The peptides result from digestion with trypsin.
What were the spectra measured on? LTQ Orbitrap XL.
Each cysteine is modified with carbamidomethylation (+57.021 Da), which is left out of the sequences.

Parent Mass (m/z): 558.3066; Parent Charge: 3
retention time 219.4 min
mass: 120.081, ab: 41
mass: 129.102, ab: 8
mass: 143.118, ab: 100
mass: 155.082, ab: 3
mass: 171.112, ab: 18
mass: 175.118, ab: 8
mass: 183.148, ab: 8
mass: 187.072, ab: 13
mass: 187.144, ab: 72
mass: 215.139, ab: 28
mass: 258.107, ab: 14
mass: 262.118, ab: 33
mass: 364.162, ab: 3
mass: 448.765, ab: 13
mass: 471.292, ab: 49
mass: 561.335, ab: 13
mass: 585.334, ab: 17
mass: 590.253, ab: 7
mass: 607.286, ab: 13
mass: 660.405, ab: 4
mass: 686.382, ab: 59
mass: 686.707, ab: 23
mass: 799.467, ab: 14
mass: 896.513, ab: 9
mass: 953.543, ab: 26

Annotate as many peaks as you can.
120.081	immonium F
129.102	y1-H2O
143.118	int(LG-CO)
155.082	int(GP)
171.112	int(LG)
187.144	a2
215.139	b2
262.118	int(FN)
448.765	y9++
471.292	y5
585.334	y6
607.286	b5
686.382	y7
799.467	y8
896.513	y9
953.543	y10

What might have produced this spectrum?
1. TLFNMLGPLTNPAGVK - 99%